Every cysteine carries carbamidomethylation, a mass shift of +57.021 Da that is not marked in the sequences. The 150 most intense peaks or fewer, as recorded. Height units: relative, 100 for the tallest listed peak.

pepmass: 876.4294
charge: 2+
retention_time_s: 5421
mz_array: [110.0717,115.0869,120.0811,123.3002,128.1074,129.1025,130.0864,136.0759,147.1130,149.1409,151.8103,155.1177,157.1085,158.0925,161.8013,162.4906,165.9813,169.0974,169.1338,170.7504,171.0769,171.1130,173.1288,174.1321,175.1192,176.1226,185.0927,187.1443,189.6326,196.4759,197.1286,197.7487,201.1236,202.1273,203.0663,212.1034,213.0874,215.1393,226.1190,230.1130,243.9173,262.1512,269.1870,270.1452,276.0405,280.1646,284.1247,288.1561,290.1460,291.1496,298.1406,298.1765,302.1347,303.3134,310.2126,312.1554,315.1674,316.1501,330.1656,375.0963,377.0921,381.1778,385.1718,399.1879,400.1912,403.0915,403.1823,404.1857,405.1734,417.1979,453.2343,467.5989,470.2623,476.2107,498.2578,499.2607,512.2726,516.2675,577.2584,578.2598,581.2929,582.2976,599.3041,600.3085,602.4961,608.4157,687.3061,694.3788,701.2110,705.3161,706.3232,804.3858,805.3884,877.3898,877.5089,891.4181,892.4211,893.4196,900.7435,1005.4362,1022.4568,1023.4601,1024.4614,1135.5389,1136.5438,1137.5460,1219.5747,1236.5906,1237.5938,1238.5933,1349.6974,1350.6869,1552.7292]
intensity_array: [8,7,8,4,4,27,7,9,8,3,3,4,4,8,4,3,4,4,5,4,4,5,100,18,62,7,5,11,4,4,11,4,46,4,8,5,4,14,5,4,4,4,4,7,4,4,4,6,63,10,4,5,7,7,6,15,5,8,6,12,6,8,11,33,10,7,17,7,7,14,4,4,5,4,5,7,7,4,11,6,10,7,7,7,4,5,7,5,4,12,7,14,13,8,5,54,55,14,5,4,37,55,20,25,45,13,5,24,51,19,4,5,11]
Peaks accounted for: 175.1192 -> y(1), 290.1460 -> y(2), 405.1734 -> y(3), 476.2107 -> y(4), 577.2584 -> y(5), 705.3161 -> y(6), 804.3858 -> y(7), 891.4181 -> y(8), 1022.4568 -> y(9), 1135.5389 -> y(10), 1236.5906 -> y(11), 201.1236 -> b(2), 288.1561 -> b(3), 403.1823 -> b(4), 516.2675 -> b(5), 157.1085 -> y(1)-H2O, 158.0925 -> y(1)-NH3, 687.3061 -> y(6)-H2O, 1005.4362 -> y(9)-NH3, 1219.5747 -> y(11)-NH3, 270.1452 -> b(3)-H2O, 385.1718 -> b(4)-H2O, 498.2578 -> b(5)-H2O, 599.3041 -> b(6)-H2O, 173.1288 -> a(2), 187.1443 -> LT-CO internal, 197.1286 -> LT-H2O internal, 203.0663 -> SD internal, 212.1034 -> QT-H2O internal, 215.1393 -> LT internal, 230.1130 -> QT internal, 284.1247 -> VSD-H2O internal, 298.1406 -> SDL-H2O internal, 302.1347 -> VSD internal, 312.1554 -> DLT-H2O internal, 315.1674 -> SVQ internal, 316.1501 -> SDL internal, 330.1656 -> DLT internal, 417.1979 -> SDLT internal, 174.1321 -> a(2) 13C, 176.1226 -> y(1) 13C, 202.1273 -> b(2) 13C, 291.1496 -> y(2) 13C, 404.1857 -> b(4) 13C, 578.2598 -> y(5) 13C, 706.3232 -> y(6) 13C, 805.3884 -> y(7) 13C, 892.4211 -> y(8) 13C, 893.4196 -> y(8) 13C2
Match: TVSDLTLMSVQTADDR (confidence 99%)
Modifications: none
Molecular formula: C71H122N20O29S
Calculated mass: 1750.8407 Da
Mass error: +2.0 ppm
Intensity explained: 58%
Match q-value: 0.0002
From protein: Type II inositol 1,4,5-trisphosphate 5-phosphatase (Inpp5b, Q8K337)
Residues whose order the peaks leave open: T1-V2

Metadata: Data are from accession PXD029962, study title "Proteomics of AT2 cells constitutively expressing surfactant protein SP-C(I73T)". The sample derives from Mus musculus. Proteins were proteolysed with trypsin. Acquisition: HCD on Q Exactive HF.